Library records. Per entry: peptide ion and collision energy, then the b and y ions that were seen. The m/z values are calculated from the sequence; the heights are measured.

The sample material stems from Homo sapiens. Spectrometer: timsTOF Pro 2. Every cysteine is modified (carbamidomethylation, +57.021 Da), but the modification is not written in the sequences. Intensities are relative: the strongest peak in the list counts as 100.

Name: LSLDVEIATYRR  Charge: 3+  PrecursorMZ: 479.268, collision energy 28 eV
661.86(100) <y11^2>
618.34(77) <y10^2>
561.80(76) <y9^2>
454.75(55) <y7^2>
595.33(53) <y4>
1122.59(46) <y9>
779.45(42) <y6>
331.22(35) <y2>
504.29(29) <y8^2>
1105.58(20) <b10>
666.37(6) <y5>

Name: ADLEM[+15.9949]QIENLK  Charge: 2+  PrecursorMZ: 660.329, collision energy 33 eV
616.37(100) <y5>
429.20(88) <b4>
1133.59(79) <y9>
704.29(74) <b6>
503.28(72) <y4>
1020.50(72) <y8>
300.16(62) <b3>
576.23(61) <b5>
744.43(53) <y6>
1173.55(50) <b10>
891.46(37) <y7>
817.38(33) <b7>
374.24(13) <y3>

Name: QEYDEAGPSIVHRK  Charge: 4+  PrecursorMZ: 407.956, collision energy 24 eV
370.23(100) <y6^2>
447.27(97) <y8^2>
482.79(97) <y9^2>
739.46(91) <y6>
303.21(89) <y2>
418.76(78) <y7^2>
536.20(61) <b4>
652.43(61) <y5>
440.27(54) <y3>
421.17(43) <b3>
539.34(31) <y4>
665.24(27) <b5>
836.51(16) <y7>

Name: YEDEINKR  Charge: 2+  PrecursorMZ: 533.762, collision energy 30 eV
774.41(100) <y6>
903.45(49) <y7>
659.38(22) <y5>
417.26(10) <y3>
408.14(9) <b3>
293.11(6) <b2>
530.34(4) <y4>
650.27(1) <b5>
537.18(1) <b4>
892.40(1) <b7>
764.31(1) <b6>
303.21(1) <y2>

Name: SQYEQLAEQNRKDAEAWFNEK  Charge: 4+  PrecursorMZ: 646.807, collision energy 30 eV
508.20(100) <b4>
636.26(75) <b5>
537.27(61) <y4>
818.40(57) <y13^2>
754.37(55) <y12^2>
1039.01(54) <y17^2>
882.92(54) <y14^2>
974.98(46) <y16^2>
994.46(39) <y8>
749.35(36) <b6>
918.44(30) <y15^2>
794.38(28) <y6>
820.38(28) <b7>
379.16(24) <b3>
390.20(21) <y3>
697.35(7) <y11^2>

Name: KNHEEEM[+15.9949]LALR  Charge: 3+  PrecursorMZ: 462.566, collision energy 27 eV
472.32(100) <y4>
572.28(89) <y9^2>
359.24(78) <y3>
310.18(77) <y5^2>
629.30(70) <y10^2>
380.20(68) <b3>
288.20(58) <y2>
619.36(52) <y5>
509.25(51) <b4>
914.37(50) <b7>
767.33(50) <b6>
877.44(50) <y7>
638.29(48) <b5>
1006.49(44) <y8>
748.40(32) <y6>
1027.45(9) <b8>

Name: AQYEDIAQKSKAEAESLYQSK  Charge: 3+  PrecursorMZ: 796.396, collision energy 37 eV
1013.49(100) <b18^2>
767.38(97) <b14^2>
1094.54(86) <y19^2>
798.92(79) <y14^2>
567.77(64) <b10^2>
1077.52(64) <b19^2>
1013.01(62) <y18^2>
607.24(60) <b5>
631.82(56) <b11^2>
834.43(55) <y15^2>
948.49(55) <y17^2>
925.46(54) <y8>
1134.54(52) <b10>
725.38(50) <y6>
670.84(45) <y12^2>
854.43(32) <y7>
791.36(21) <b7>
1054.51(18) <y9>
1125.54(16) <y10>

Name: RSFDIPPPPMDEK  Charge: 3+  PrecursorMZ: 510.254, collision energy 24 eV
716.33(100) <y6>
619.32(83) <b5>
506.24(75) <b4>
455.72(70) <y8^2>
813.38(62) <y7>
358.69(61) <b6^2>
407.22(58) <b7^2>
358.67(56) <y6^2>
407.19(51) <y7^2>
619.28(50) <y5>
455.74(43) <b8^2>
910.43(42) <y8>
716.37(30) <b6>

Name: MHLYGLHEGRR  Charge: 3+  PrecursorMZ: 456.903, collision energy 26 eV
494.26(100) <y8^2>
412.73(61) <y7^2>
384.22(54) <y6^2>
619.33(52) <y10^2>
654.34(44) <y5>
388.24(43) <y3>
602.28(39) <b5>
269.11(39) <b2>
327.68(39) <y5^2>
550.80(36) <y9^2>
382.19(34) <b3>
597.80(31) <b10^2>
331.22(27) <y2>
517.28(26) <y4>
824.45(19) <y7>
715.36(15) <b6>
987.51(6) <y8>

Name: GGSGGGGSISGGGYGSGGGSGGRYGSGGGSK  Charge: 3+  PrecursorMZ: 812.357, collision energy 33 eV
1117.49(100) <y28^2>
943.90(98) <b24^2>
517.20(85) <b8>
802.86(79) <y19^2>
1031.96(79) <y25^2>
620.79(74) <y15^2>
959.94(74) <y23^2>
1003.45(64) <y24^2>
692.81(56) <y17^2>
903.39(48) <y22^2>
774.34(43) <b11>
859.88(32) <y21^2>
630.28(31) <b9>
1126.52(31) <y13>
717.32(30) <b10>
888.38(19) <b13>
1144.98(19) <b30^2>